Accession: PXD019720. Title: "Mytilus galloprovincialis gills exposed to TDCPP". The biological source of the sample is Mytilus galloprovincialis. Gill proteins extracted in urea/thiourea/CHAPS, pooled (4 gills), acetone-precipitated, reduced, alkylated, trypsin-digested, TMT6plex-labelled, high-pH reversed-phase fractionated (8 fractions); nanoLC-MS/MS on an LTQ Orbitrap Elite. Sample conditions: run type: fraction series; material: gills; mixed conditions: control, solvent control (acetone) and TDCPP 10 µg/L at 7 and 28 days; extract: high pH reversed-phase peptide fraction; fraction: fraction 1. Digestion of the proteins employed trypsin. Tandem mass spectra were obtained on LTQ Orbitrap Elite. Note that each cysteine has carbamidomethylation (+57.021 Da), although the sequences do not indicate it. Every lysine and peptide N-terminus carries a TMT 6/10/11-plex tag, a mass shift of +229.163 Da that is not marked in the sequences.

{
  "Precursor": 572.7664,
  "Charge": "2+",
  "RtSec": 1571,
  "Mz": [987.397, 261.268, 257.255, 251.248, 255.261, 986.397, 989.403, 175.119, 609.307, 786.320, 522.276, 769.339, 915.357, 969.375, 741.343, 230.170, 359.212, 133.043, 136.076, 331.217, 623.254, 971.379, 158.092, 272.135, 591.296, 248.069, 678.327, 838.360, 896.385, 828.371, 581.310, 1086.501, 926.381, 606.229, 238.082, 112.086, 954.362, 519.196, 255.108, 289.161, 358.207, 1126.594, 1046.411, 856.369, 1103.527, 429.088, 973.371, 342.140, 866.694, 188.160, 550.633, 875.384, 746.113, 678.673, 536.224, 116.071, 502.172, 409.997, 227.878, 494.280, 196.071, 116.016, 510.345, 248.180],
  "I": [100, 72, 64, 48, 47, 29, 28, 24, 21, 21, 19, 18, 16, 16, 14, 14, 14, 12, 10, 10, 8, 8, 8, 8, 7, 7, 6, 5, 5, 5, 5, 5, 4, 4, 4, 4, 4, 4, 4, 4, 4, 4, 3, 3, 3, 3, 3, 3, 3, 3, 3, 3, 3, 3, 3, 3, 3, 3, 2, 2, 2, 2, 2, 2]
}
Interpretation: EYSCSNR, near certain
PTMs: only the fixed ones; Molecular formula: C43[13C]4H74N13[15N]O17S; Intensity explained: 32%; Source protein: Collagen, type XVIII, alpha (MGAL_10B039461, A0A8B6F7Q1); Residues: 1479-1485; Precursor neutral mass: 1143.518 Da
Annotation:
112.09 imm(R-NH3)
133.04 imm(C(cam))
136.08 imm(Y)
158.09 y1-NH3
175.12 y1
230.17 tag ion
272.14 y2-NH3
289.16 y2
331.22 a1
359.21 b1
494.28 a2
519.20 y4-NH3
522.28 b2
536.22 y4
581.31 a3
591.30 b3-H2O
606.23 y5-NH3
609.31 b3
623.25 y5
741.34 a4
769.34 b4
786.32 y6
828.37 a5
838.36 b5-H2O
856.37 b5